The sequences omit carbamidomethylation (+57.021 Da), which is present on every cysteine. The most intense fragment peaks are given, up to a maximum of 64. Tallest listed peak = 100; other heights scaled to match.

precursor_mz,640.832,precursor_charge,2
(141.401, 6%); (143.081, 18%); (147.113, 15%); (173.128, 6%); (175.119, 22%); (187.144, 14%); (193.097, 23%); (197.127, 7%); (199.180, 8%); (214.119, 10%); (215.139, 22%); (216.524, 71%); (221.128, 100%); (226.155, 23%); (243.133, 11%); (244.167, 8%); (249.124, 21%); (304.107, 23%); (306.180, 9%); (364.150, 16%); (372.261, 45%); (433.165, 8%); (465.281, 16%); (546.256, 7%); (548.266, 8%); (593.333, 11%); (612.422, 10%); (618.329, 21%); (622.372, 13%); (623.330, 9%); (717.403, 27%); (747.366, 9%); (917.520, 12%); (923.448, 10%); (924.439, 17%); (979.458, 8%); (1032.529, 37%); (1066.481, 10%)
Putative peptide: TFDSIVMDPKK
Estimated confidence: near certain, 99%
Mods: none | Monoisotopic mass: 1279.6482 Da | Protein: Protein disulfide-isomerase A4 (PDIA4, Q29RV1) | Residues: 532-542 | Taxon: Bos taurus | Residues the ladder does not order: T1-F2, S4-I5, M7-D8, P9-K10
Interpreted peaks:
m/z 147.11: y1 +K
m/z 372.26: y3 +PK
m/z 618.33: y5 +MD
m/z 717.40: y6 +V
m/z 917.52: y8 +SI
m/z 1032.53: y9 +D
m/z 249.12: b2 +TF
m/z 364.15: b3 +D
m/z 433.17: b4-18
m/z 546.26: b5-18
m/z 221.13: a2
m/z 226.16: internal PK

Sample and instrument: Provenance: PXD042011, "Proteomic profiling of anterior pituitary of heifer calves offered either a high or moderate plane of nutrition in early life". Species: Bos taurus. Experimental condition: material: anterior pituitary; time: 21 weeks of age. Peptides were produced with trypsin as the protease. Instrument and fragmentation method: Q Exactive HF, HCD.